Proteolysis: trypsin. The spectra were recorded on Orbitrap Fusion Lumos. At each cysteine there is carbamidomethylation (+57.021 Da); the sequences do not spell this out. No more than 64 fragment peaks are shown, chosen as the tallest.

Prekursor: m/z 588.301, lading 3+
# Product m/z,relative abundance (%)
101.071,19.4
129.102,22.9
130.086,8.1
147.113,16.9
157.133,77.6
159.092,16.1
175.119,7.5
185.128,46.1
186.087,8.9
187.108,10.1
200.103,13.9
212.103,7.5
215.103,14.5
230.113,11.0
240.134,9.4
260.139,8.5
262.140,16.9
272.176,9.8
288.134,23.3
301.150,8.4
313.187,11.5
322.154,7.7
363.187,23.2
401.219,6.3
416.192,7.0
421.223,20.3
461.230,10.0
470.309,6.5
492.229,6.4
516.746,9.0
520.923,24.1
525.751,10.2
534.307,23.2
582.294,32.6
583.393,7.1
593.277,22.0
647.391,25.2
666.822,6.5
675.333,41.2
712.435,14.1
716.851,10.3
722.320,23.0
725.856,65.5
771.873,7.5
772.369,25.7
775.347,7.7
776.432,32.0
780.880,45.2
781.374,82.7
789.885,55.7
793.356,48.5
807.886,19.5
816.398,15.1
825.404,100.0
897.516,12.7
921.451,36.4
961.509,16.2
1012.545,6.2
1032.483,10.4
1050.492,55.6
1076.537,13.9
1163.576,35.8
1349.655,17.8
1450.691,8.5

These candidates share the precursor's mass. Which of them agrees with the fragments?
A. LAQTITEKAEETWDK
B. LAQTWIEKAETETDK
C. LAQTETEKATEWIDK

B, namely LAQTWIEKAETETDK.

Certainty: 0.99
Peak labels: 101.071 immonium Q, 129.102 y1-H2O, 130.086 y1-NH3, 147.113 y1, 157.133 a2, 159.092 immonium W, 185.128 b2, 200.103 AQ internal, 212.103 QT-H2O internal, 230.113 QT internal, 262.140 y2, 288.134 y5-H2O(2+), 301.150 AQT internal, 313.187 b3, 363.187 y3, 401.219 TWI internal, 416.192 QTW internal, 461.230 y8(2+), 492.229 y4, 516.746 y9-H2O(2+), 525.751 y9(2+), 582.294 y10(2+), 593.277 y5, 666.822 y11-NH3(2+), 675.333 y11(2+), 716.851 y12-H2O(2+), 722.320 y6, 725.856 y12(2+), 775.347 y7-H2O, 780.880 y13-H2O(2+), 781.374 y13-NH3(2+), 789.885 y13(2+), 793.356 y7, 816.398 y14-H2O(2+), 825.404 y14(2+), 921.451 y8, 1032.483 y9-H2O, 1050.492 y9, 1163.576 y10, 1349.655 y11